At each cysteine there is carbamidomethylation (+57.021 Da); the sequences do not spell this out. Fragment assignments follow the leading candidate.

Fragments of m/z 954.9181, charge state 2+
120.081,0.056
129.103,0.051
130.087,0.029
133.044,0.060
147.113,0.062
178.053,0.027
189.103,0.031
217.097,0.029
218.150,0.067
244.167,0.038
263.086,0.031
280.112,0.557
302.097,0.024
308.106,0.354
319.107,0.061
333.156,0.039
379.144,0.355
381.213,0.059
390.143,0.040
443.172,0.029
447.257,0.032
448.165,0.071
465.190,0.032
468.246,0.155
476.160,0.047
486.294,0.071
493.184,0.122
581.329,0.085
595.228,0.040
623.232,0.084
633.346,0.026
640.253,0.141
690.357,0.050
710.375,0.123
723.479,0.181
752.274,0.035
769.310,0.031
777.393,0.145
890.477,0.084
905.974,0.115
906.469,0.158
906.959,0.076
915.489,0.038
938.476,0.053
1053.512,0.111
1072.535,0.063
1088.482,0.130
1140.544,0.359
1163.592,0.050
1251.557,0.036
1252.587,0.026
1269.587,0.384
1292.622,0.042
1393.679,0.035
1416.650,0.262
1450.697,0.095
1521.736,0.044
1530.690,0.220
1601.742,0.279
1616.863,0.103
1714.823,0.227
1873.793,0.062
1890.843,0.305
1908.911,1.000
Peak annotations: y1 at 147.113, y2 at 218.150, y3 at 381.213, y4 at 468.246, y5 at 581.329, y6 at 710.375, y8 at 938.476, y9 at 1053.512, y10 at 1140.544, y11 at 1269.587, y12 at 1416.650, y13 at 1530.690, y14 at 1601.742, b2 at 308.106, b3 at 379.144, b4 at 493.184, b5 at 640.253, y1-H2O at 129.103, y1-NH3 at 130.087, y11-H2O at 1251.557, b4-NH3 at 476.160, b5-NH3 at 623.232, b6-NH3 at 752.274, a1 at 133.044, a2 at 280.112, a4 at 465.190, internal FAN at 333.156, F immonium at 120.081
Peptide matches:
  CFANFESDEVELSYAK (confident, 99%)
PTMs: only the fixed ones
Elemental formula: C84H121N19O30S
Monoisotopic mass: 1907.8247 Da
Intensity explained: 54%
Backbone bonds with an ion: 13 of 15
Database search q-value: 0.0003
Protein match: Heterogeneous nuclear ribonucleoprotein U (HNRNPU, Q00839)
Protein's organism: Homo sapiens
Neutral mass: 1907.822 Da
Order not fixed by the main ion series: C1-F2, E9-V10

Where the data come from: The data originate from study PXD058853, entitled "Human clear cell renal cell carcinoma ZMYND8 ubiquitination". The origin of the sample is Homo sapiens. Sample details: strain: HEK293T; material: cell lysate immunoprecipitate; genotype: overexpression of tagged ZMYND8, ubiquitin and SPOP. The proteins underwent trypsin digestion. MS/MS acquired on LTQ Orbitrap Elite. These are deconvoluted peaks, so an ion of higher charge, the precursor included, can appear at its 1+ m/z.